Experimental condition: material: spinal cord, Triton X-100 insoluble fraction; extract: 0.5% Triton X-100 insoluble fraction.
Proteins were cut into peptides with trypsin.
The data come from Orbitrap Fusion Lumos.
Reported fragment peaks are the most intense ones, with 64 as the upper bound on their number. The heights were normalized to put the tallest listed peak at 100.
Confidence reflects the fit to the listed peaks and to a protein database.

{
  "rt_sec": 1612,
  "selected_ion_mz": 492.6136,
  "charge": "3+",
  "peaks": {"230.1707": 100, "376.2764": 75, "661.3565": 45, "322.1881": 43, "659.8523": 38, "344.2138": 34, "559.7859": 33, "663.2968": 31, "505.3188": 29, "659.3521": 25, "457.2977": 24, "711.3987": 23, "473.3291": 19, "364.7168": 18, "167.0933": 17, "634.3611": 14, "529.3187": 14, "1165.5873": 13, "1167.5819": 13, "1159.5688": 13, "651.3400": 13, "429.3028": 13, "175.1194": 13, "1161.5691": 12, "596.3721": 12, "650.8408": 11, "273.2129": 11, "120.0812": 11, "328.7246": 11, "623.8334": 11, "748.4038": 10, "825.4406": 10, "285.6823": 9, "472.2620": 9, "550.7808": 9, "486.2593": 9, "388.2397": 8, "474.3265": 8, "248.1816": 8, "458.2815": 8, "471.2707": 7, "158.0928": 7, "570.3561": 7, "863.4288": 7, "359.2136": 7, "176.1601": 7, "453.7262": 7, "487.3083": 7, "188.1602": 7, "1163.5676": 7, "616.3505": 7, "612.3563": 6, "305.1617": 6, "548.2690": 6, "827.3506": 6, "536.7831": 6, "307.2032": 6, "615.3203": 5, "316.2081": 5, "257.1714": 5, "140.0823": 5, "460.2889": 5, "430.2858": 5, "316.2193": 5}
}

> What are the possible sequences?
[TMT6plex]-NIRDNEEK[TMT6plex] - near certain, 99%

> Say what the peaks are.
y1 +K[TMT6plex] (376.2764) | y2 +E (505.3188) | y3 +E (634.3611) | y4 +N (748.4038) | y5 +D (863.4288) | b1 +[TMT6plex]-N (344.2138) | b2 +I (457.2977) | b3++ +R (307.2032) | b4++ +D (364.7168) | b6++ +NE (486.2593) | b7++ +E (550.7808) | y2-H2O (487.3083) | y3-H2O (616.3505) | b3-NH3 (596.3721) | b4-NH3 (711.3987) | b5-NH3 (825.4406) | a1 (316.2193) | a2 (429.3028) | tag ion (230.1707)